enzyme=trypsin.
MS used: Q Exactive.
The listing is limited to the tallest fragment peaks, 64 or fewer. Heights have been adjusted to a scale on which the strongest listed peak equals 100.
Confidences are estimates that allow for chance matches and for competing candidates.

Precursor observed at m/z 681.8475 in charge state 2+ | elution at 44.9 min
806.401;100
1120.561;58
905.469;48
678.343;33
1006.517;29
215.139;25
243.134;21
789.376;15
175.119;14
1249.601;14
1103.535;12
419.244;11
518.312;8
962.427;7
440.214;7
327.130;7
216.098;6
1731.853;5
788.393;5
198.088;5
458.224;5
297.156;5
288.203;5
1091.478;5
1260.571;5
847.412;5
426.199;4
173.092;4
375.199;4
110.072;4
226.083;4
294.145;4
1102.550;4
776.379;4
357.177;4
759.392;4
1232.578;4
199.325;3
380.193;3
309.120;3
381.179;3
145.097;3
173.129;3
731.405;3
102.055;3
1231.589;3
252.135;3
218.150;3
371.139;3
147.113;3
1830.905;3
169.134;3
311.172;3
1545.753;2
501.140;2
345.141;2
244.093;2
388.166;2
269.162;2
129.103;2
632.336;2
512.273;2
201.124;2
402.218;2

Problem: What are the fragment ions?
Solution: y1 +R (175.119), y2 +L (288.203), y3 +M (419.244), y4 +V (518.312), y5 +C(+57.02) (678.343), y6 +Q (806.401), y7 +V (905.469), y8 +T (1006.517), y9 +N (1120.561), y10 +E (1249.601), b2 +IE (243.134), b3 +N (357.177), b4 +T (458.224), y3-NH3 (402.218), y6-NH3 (789.376), y9-H2O (1102.550), y9-NH3 (1103.535), y10-H2O (1231.589), y10-NH3 (1232.578), b4-H2O (440.214), a2 (215.139), internal-TV-CO (173.129), internal-NT-H2O (198.088), internal-TV (201.124), internal-NT (216.098), internal-EN-H2O (226.083), internal-EN (244.093), internal-ENT-H2O (327.130), internal-ENT (345.141), internal-VQC(+57.02) (388.166), Imm-E (102.055)

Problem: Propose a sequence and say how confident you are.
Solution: IENTVQC(+57.02)VMLR
Match confidence: 99%

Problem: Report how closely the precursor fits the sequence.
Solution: The calculated value is m/z 681.8470, and the resulting error is +0.7 ppm.

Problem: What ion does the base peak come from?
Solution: m/z 806.401 is y6: the last 6 residues (QCVMLR), charge 1+.